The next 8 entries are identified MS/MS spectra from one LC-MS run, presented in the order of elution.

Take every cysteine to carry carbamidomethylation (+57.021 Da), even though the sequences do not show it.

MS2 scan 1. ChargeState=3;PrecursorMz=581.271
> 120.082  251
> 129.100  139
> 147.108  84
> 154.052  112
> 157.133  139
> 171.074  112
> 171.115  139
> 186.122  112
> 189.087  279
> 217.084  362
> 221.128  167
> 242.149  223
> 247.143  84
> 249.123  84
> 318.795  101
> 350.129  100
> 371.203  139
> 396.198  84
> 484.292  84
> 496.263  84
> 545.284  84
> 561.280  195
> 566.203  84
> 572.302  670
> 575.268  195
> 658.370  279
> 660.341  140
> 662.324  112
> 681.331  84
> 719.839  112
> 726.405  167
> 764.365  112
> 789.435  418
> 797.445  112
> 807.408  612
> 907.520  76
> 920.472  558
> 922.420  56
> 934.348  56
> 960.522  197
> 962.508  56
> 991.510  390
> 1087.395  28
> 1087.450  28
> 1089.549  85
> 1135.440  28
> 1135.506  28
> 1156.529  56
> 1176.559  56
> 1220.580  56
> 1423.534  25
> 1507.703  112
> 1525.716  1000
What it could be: {"SESDFSEYAELISHK": 0.99}
Annotated peaks: imm F at 120.08; a2 at 189.09; b2 at 217.08; y3 at 371.20; y4 at 484.29; y9^2 at 545.28; b5 at 566.20; precursor-H2O^3 at 575.27; y11^2 at 662.32; y12^2 at 719.84; y6 at 726.41; y7 at 797.45; y8 at 960.52; y9 at 1089.55; y13-H2O at 1507.70; y13 at 1525.72

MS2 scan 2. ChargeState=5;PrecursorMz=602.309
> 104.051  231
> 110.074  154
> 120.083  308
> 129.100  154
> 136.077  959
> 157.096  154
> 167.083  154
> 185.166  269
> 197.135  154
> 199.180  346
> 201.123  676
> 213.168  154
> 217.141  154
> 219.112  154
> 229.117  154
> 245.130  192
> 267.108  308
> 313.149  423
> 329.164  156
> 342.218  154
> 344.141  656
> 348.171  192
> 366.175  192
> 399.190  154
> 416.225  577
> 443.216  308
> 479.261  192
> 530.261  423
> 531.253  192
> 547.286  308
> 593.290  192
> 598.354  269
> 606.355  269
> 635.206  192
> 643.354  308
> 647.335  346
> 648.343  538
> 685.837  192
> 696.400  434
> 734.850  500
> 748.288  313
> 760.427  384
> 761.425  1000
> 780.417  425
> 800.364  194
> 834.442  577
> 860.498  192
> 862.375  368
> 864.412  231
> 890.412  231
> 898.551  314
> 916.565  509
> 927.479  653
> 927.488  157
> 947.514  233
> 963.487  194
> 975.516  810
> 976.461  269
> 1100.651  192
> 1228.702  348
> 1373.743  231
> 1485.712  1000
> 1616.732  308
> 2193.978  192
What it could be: {"EHVIKPVIP[Oxidation]AQYMDDNTIFHLNPSGR": 0.95}
Annotated peaks: imm M at 104.05; imm H at 110.07; imm F at 120.08; imm Y at 136.08; b2 at 267.11; int P[Oxidation]AQ at 313.15; b3-H2O at 348.17; b3 at 366.18; y4 at 416.23; b4 at 479.26; y5 at 530.26; b11-NH3^2 at 606.36; y6 at 643.35; y12^2 at 685.84; b12^2 at 696.40; y13-NH3^2 at 734.85; y7 at 780.42; y14-NH3^2 at 800.36; y15^2 at 890.41; b8-H2O at 898.55; b8 at 916.57; y8 at 927.48; b10 at 1100.65; b11 at 1228.70; b12-H2O at 1373.74; y13 at 1485.71; y14 at 1616.73

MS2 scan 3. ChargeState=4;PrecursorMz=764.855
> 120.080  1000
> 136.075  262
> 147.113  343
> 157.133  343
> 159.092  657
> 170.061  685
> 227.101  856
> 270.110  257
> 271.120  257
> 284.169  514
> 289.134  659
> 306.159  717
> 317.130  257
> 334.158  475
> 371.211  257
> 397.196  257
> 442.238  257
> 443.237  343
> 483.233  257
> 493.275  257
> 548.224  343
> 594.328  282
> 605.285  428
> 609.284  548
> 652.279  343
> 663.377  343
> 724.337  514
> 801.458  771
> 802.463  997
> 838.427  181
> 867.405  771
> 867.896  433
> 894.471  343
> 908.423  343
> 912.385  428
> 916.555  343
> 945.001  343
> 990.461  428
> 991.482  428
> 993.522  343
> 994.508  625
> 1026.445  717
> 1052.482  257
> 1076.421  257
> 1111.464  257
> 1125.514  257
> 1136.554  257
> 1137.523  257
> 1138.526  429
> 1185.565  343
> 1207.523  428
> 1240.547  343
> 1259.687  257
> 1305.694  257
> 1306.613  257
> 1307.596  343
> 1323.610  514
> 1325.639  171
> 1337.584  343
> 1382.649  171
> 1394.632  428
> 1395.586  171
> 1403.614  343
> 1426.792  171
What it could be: {"WFDTNYHFIVPELGPDVNFCYASHK": 0.90}
Annotated peaks: imm F at 120.08; imm Y at 136.08; y1 at 147.11; imm W at 159.09; int GPD at 270.11; y2 at 284.17; a2 at 306.16; b2 at 334.16; y4 at 442.24; int PELGPD at 609.28; y15^2 at 867.41; y23^3 at 908.42; y8 at 1026.45; b8 at 1111.46; y9 at 1125.51; b19-H2O^2 at 1137.52; b9-NH3 at 1207.52; y10 at 1240.55; b10-NH3 at 1306.61; b10 at 1323.61; y11 at 1337.58; y12 at 1394.63; b11-NH3 at 1403.61

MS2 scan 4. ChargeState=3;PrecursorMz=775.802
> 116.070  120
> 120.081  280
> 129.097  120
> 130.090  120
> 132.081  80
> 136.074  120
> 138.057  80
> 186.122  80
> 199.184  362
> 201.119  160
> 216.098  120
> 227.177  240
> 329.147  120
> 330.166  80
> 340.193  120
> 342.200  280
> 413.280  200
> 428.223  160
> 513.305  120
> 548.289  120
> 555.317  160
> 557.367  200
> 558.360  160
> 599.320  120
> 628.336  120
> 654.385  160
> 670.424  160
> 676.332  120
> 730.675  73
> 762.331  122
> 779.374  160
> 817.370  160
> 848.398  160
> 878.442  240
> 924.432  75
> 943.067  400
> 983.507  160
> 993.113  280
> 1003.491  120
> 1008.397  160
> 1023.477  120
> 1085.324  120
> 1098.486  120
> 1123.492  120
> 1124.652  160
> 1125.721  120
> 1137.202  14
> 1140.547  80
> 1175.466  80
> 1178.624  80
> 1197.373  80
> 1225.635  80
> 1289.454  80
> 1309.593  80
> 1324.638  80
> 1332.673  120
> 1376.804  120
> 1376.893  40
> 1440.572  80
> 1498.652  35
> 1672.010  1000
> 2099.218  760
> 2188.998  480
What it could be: {"LIDVNVPVVGGHAGITILPLLSK": 0.90}
Annotated peaks: a2 at 199.18; b2 at 227.18; int DVN at 329.15; b3 at 342.20; b5 at 555.32; y5 at 557.37; b6 at 654.39; y19^2 at 943.07; y11 at 1125.72; y14 at 1376.80; y17 at 1672.01; y21 at 2099.22

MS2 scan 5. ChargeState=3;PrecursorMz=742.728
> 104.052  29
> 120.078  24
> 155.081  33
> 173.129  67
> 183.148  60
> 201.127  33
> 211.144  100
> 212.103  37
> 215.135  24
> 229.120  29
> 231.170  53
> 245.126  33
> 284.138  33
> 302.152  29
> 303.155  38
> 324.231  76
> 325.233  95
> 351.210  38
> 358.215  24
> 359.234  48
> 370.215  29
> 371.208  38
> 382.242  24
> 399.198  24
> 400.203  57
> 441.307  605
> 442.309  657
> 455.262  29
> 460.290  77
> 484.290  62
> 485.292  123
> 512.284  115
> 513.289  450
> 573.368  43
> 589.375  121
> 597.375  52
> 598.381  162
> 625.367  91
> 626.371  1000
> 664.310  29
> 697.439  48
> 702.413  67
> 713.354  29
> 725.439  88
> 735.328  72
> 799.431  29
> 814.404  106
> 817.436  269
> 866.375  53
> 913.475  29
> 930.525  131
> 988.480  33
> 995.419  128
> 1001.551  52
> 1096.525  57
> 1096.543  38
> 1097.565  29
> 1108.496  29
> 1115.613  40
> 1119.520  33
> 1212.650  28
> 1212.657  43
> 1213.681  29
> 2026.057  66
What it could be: {"SLPPLFEETPNAIDELTIAR": 0.99}
Annotated peaks: imm F at 120.08; a2 at 173.13; b2 at 201.13; y3 at 359.23; y4 at 460.29; y5 at 573.37; y6 at 702.41; y13-NH3^2 at 713.35; y7-H2O at 799.43; y7 at 817.44; b8 at 913.48; y8 at 930.53; y9 at 1001.55; y10 at 1115.61; y11 at 1212.66; y18 at 2026.06

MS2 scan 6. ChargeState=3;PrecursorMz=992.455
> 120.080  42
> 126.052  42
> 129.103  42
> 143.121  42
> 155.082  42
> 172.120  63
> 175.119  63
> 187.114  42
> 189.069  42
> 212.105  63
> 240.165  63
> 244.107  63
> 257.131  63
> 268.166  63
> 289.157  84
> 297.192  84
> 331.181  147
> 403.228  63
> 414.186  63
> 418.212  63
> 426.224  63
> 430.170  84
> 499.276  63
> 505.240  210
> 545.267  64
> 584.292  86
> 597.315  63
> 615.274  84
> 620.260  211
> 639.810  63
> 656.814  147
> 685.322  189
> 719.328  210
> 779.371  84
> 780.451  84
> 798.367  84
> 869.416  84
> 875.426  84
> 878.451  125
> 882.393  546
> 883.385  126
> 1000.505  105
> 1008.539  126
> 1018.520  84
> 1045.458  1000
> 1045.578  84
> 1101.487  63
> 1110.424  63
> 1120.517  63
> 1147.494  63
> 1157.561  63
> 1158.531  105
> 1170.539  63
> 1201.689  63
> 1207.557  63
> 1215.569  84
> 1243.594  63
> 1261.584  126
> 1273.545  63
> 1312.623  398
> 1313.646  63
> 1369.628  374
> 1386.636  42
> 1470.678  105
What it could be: {"GMGLSVGTMIAGWDETGPGLYYVDSEGGR": 0.99}
Annotated peaks: int GP at 155.08; y1 at 175.12; b2 at 189.07; int GPG at 212.11; int GW at 244.11; int PGL at 268.17; y3 at 289.16; y4 at 418.21; int AGWD at 430.17; y5 at 505.24; b6 at 545.27; b7-H2O at 584.29; y6 at 620.26; y12^2 at 656.81; y13^2 at 685.32; y7 at 719.33; y8 at 882.39; b11-H2O at 1000.51; b11 at 1018.52; y9 at 1045.46; y10 at 1158.53; y23-NH3^2 at 1207.56; y11 at 1215.57; b13-H2O at 1243.59; b13 at 1261.58; y12 at 1312.62; y13 at 1369.63; y14 at 1470.68

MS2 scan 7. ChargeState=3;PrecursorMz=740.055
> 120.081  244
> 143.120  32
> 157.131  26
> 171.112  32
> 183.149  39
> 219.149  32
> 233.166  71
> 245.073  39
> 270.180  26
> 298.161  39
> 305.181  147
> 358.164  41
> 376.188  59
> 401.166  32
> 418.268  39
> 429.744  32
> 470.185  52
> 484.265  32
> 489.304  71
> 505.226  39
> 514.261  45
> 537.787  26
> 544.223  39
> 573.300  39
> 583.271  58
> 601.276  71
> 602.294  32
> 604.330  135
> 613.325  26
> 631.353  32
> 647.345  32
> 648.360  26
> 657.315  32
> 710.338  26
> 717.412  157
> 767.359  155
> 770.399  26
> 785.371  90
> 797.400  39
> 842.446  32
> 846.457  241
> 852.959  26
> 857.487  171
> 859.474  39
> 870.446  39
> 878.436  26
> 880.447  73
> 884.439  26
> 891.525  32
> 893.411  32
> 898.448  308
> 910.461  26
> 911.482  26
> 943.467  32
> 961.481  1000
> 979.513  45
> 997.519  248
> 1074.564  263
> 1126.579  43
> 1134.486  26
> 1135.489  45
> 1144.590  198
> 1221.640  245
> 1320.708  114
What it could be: {"VADDLSPSIVFIDEIDAIGTK": 0.99}
Annotated peaks: imm F at 120.08; a2 at 143.12; b2 at 171.11; y3 at 305.18; int FID at 376.19; b4 at 401.17; y4 at 418.27; y5 at 489.30; int FIDE at 505.23; y10^2 at 537.79; b6-H2O at 583.27; b6 at 601.28; y6 at 604.33; y7 at 717.41; b8-H2O at 767.36; b8 at 785.37; y8 at 846.46; y16^2 at 852.96; b9-H2O at 880.45; b9 at 898.45; y9-H2O at 943.47; y9 at 961.48; b10-H2O at 979.51; b10 at 997.52; y10 at 1074.56; b11-H2O at 1126.58; b11 at 1144.59; y11 at 1221.64; y12 at 1320.71

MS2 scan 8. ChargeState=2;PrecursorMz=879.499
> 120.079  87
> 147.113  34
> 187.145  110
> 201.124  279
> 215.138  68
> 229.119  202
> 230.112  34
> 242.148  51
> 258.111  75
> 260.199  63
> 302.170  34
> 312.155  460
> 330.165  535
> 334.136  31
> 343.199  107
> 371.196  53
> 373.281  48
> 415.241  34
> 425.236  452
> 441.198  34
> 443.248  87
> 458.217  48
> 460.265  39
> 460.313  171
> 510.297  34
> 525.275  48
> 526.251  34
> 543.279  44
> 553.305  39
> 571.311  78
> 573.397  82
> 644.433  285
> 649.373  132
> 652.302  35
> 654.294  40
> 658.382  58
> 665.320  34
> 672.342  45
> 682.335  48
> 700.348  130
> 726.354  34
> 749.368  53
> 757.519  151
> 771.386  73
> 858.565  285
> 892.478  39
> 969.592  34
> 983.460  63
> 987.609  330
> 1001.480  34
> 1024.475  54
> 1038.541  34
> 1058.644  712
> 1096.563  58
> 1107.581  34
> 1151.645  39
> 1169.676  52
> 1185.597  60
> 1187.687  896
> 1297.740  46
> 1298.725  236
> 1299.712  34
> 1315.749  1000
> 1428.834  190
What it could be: {"DITLQEAETIALSILK": 0.99}
Annotated peaks: y1 at 147.11; int IT-CO at 187.15; a2 at 201.12; int IT at 215.14; b2 at 229.12; int QE-CO at 230.11; int LQ at 242.15; int QE at 258.11; y2 at 260.20; a3 at 302.17; b3-H2O at 312.16; b3 at 330.17; int TLQ at 343.20; y3 at 373.28; b4-H2O at 425.24; b4 at 443.25; y4 at 460.31; b5-H2O at 553.31; b5 at 571.31; y5 at 573.40; y6 at 644.43; y12-H2O^2 at 649.37; y12^2 at 658.38; b6-H2O at 682.34; b6 at 700.35; y7 at 757.52; b7 at 771.39; y8 at 858.57; y9-H2O at 969.59; b9-H2O at 983.46; y9 at 987.61; b9 at 1001.48; y10 at 1058.64; b10-H2O at 1096.56; y11-H2O at 1169.68; b11 at 1185.60; y11 at 1187.69; y12-H2O at 1297.74; y12-NH3 at 1298.73; y12 at 1315.75; y13 at 1428.83

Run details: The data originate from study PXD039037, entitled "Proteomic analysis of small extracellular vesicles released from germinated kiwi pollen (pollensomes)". The origin of the sample is Actinidia chinensis. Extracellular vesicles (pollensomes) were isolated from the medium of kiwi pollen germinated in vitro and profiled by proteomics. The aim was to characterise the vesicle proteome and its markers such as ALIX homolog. EVs pelleted by ultracentrifugation (100000 g) from germination medium, lysed in RIPA, S-trap trypsin digestion, RP-HPLC (C18 microflow) on TripleTOF 6600+, data-dependent acquisition (Top 30). Sample conditions: material: extracellular vesicles from pollen; treatment: germinated pollen; medium: germination medium (10% sucrose, boric acid, calcium nitrate). Proteolytic enzyme: trypsin. Mass spectrometer: TripleTOF 6600.